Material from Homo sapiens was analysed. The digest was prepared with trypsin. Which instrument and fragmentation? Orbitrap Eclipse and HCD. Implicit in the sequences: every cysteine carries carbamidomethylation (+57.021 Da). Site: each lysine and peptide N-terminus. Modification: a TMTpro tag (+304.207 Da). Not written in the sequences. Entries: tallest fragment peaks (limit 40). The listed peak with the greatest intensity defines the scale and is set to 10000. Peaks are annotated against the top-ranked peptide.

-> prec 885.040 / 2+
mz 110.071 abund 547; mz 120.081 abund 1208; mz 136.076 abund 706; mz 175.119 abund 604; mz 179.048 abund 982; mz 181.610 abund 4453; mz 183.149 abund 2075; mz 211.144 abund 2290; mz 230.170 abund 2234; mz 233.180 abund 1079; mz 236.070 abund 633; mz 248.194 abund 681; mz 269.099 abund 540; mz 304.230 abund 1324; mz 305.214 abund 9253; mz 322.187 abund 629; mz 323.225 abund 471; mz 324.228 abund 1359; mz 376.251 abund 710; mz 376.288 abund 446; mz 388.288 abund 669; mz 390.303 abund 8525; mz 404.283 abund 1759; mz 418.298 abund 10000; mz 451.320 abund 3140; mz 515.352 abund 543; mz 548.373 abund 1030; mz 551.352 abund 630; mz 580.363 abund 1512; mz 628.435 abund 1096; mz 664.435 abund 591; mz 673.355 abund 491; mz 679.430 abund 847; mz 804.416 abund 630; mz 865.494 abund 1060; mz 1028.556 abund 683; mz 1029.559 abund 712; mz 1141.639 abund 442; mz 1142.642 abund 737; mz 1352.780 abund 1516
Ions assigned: 451.320 is y1 +K | 580.363 is y2 +E | 679.430 is y3 +V | 865.494 is y5 +GE | 1028.556 is y6 +Y | 1141.639 is y7 +L | 418.298 is b1 +I | 515.352 is b2 +P | 628.435 is b3 +I | 390.303 is a1 | 183.149 is int. PI-28 | 211.144 is int. PI | 324.228 is int. PIL | 673.355 is int. PILYGE | 136.076 is imm Y | 305.214 is tag ion | 1029.559 is y6 13C
Rank 1: IPILYGEVEK (confidence 99%)
Elemental formula: C71[13C]14H139N13[15N]4O22; Monoisotopic mass: 1768.0632 Da; Explained intensity: 65%; Cleavages seen: 8 of 9; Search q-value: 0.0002